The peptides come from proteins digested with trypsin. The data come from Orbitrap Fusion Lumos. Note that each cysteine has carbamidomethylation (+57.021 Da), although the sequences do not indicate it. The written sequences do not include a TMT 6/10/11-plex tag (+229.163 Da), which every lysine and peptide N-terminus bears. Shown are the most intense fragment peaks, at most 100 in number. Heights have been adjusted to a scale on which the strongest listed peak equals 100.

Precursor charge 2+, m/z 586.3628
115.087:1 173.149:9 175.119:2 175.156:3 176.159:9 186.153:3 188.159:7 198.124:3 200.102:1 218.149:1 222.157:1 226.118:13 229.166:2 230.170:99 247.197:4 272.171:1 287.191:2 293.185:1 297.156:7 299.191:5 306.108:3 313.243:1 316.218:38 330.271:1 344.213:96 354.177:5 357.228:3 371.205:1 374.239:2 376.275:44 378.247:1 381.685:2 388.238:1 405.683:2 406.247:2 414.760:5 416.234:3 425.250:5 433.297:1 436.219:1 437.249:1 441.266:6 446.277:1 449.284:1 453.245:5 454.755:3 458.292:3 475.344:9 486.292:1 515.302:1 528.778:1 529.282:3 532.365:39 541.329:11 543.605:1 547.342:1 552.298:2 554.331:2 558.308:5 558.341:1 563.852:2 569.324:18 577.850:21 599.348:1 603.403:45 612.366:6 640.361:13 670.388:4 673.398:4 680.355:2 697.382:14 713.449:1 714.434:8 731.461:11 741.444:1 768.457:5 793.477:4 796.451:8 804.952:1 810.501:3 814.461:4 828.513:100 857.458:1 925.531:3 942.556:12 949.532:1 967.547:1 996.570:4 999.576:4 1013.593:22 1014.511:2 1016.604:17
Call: NPQAGVK
ID confidence: 99%
Modifications: only the fixed ones | Mass error: -1.4 ppm | Explained intensity: 76% | Bond coverage: 6 of 6 | Neutral mass: 1170.711 Da | Residues the ladder does not order: none
Labelled peaks:
m/z 376.275: y(1)
m/z 475.344: y(2)
m/z 532.365: y(3)
m/z 603.403: y(4)
m/z 731.461: y(5)
m/z 828.513: y(6)
m/z 414.760: y(6)++
m/z 344.213: b(1)
m/z 441.266: b(2)
m/z 569.324: b(3)
m/z 640.361: b(4)
m/z 697.382: b(5)
m/z 796.451: b(6)
m/z 714.434: y(5)-NH3
m/z 406.247: y(6)-NH3++
m/z 552.298: b(3)-NH3
m/z 680.355: b(5)-NH3
m/z 316.218: a(1)
m/z 541.329: a(3)
m/z 612.366: a(4)
m/z 768.457: a(6)
m/z 577.850: precursor-NH3++
m/z 198.124: internal PQ-CO
m/z 200.102: internal QA
m/z 226.118: internal PQ
m/z 297.156: internal PQA
m/z 354.177: internal PQAG
m/z 453.245: internal PQAGV
m/z 230.170: tag ion